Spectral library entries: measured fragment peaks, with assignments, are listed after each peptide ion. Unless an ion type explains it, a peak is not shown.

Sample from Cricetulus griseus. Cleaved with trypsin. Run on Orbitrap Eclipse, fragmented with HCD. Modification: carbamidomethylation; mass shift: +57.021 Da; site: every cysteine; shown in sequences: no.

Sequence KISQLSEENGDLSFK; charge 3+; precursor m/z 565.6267
147.113 | 83 [y1]; 294.182 | 27 [y2]; 381.215 | 60 [y3]; 457.278 | 56 [b4]; 494.299 | 45 [y4]; 570.363 | 59 [b5]; 666.348 | 84 [y6]; 780.391 | 100 [y7]
786.438 | 47 [b7]; 909.434 | 49 [y8]; 915.477 | 29 [b8]
Match probability: 99%

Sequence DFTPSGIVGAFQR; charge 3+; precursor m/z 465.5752
129.066 | 2 [int GA]; 129.102 | 3 [int VG-CO]; 143.118 | 3 [int GI-CO]; 157.097 | 5 [int VG]; 171.113 | 3 [int GI]; 175.119 | 10 [y1]; 181.098 | 2 [int TP-H2O]; 185.092 | 4 [int PS]
199.108 | 3 [int TP]; 224.103 | 5 [int PSG-H2O]; 225.627 | 4 [y3 2+]; 235.108 | 35 [a2]; 242.114 | 11 [int PSG]; 263.103 | 11 [b2]; 276.134 | 4 [int FQ]; 286.151 | 3 [y2-NH3]
303.178 | 7 [y2]; 327.203 | 12 [int GIVG]; 339.190 | 3 [y6 2+]; 343.162 | 2 [int TPSG]; 346.140 | 2 [b3-H2O]; 355.198 | 9 [int PSGI]; 364.151 | 6 [b3]; 433.220 | 3 [y3-NH3]
450.246 | 21 [y3]; 454.266 | 2 [int PSGIV]; 516.286 | 7 [y10 2+]; 521.284 | 16 [y4]; 561.278 | 4 [y5-NH3]; 566.808 | 2 [y11 2+]; 578.305 | 100 [y5]; 587.246 | 10 [b6-H2O]
605.257 | 7 [b6]; 677.373 | 33 [y6]; 690.345 | 2 [a7]; 700.330 | 16 [b7-H2O]; 718.340 | 7 [b7]; 847.477 | 7 [y8]; 934.509 | 10 [y9]
Match probability: 99%

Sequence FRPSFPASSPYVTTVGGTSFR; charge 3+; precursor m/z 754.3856
175.119 | 8 [y1]; 233.128 | 14 [int PY-CO]; 240.134 | 10 [int TVG-H2O]; 258.144 | 7 [int TVG]; 261.123 | 16 [int PY]; 360.192 | 9 [int PYV]; 471.235 | 7 [b4-NH3]; 480.241 | 10 [b9-H2O 2+]
528.768 | 9 [b10-H2O 2+]; 537.773 | 7 [b10 2+]; 567.289 | 19 [y5]; 619.305 | 10 [b11 2+]; 624.311 | 100 [y6]; 635.331 | 17 [b5]; 668.839 | 11 [b12 2+]; 723.379 | 42 [y7]
761.380 | 6 [b14-NH3 2+]; 803.419 | 12 [b7]; 824.427 | 36 [y8]; 890.455 | 13 [b8]; 925.476 | 66 [y9]; 949.490 | 10 [a9]; 959.476 | 22 [b9-H2O]; 970.978 | 7 [y19-NH3 2+]
977.486 | 40 [b9]; 1024.544 | 21 [y10]; 1187.608 | 8 [y11]; 1237.602 | 24 [b11]; 1284.660 | 13 [y12]; 1336.672 | 10 [b12]
Match probability: 99%